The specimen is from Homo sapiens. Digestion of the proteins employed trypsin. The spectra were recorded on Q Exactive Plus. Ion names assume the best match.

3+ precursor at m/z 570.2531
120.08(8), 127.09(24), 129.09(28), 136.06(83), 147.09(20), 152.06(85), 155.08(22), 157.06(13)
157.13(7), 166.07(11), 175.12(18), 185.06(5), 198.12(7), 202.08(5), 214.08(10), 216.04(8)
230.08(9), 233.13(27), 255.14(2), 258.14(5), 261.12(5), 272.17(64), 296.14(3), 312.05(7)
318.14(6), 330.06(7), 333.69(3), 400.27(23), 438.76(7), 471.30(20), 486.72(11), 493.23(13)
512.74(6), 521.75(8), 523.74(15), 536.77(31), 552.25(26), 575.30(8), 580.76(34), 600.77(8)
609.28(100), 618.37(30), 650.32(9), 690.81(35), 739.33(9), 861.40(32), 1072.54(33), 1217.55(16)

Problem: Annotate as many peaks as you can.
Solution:
- 120.08: Imm-F
- 127.09: int. GP-CO
- 155.08: int. GP
- 157.06: b2-H2O
- 175.12: y1
- 214.08: b3-H2O
- 216.04: Imm-Y(ph)
- 233.13: int. PY-CO
- 255.14: y2-NH3
- 261.12: int. PY
- 272.17: y2
- 318.14: int. GPY
- 400.27: y3
- 471.30: y4
- 486.72: y7-NH3^2
- 493.23: y13^3
- 523.74: y8^2
- 552.25: y9^2
- 580.76: y10^2
- 600.77: y11-NH3^2
- 609.28: y11^2
- 618.37: y5
- 690.81: y12^2
- 739.33: y13^2
- 861.40: y6
- 1217.55: y11

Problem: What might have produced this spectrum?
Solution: {"SSGPYGGGGQY[Phospho]FAKPR": "99%"}